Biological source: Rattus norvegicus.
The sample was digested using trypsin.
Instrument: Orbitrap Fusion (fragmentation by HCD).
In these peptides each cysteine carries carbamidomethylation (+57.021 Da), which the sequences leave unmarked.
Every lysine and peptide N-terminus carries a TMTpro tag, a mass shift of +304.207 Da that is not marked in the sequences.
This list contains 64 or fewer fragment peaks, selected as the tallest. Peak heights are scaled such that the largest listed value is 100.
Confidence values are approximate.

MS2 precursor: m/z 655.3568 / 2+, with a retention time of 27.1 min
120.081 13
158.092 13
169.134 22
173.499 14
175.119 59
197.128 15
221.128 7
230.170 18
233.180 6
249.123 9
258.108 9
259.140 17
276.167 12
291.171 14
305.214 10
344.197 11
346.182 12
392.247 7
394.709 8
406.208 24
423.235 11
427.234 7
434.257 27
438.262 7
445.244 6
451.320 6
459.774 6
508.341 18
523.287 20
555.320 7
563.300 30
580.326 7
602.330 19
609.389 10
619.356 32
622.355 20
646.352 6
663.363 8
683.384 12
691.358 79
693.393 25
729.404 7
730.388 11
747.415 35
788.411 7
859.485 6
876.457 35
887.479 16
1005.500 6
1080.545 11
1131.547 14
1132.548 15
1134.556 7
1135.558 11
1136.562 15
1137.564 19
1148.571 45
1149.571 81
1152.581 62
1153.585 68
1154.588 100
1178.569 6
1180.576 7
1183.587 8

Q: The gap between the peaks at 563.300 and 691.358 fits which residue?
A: Gap: 128.058 | Match: glutamine (Q) | Residue mass: 128.059

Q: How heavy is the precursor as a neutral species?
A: That works out to 1308.699 Da: (m/z − 1.00728) × 2.

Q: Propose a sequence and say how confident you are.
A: EEQPVFTR (confidence 99%)

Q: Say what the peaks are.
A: b3 = 691.358, y1 = 175.119, y6 = 747.415, y7 = 876.457, y5 = 619.356, b2 = 563.300, b1 = 434.257, y3-NH3 = 406.208, y5-NH3 = 602.330, y2-NH3 = 259.140, b5 = 887.479, y1-NH3 = 158.092, immonium F = 120.081, y2 = 276.167, y3 = 423.235, int(PVF) = 344.197, y6-NH3 = 730.388, cleaved tag = 305.214, a3 = 663.363, b4 = 788.411, y6-H2O = 729.404, a5 = 859.485, int(PVFT) = 445.244, prec-H2O++ = 646.352

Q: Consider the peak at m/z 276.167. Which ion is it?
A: Assignment for m/z 276.167: y2, i.e. the last 2 residues (TR), charge 1+.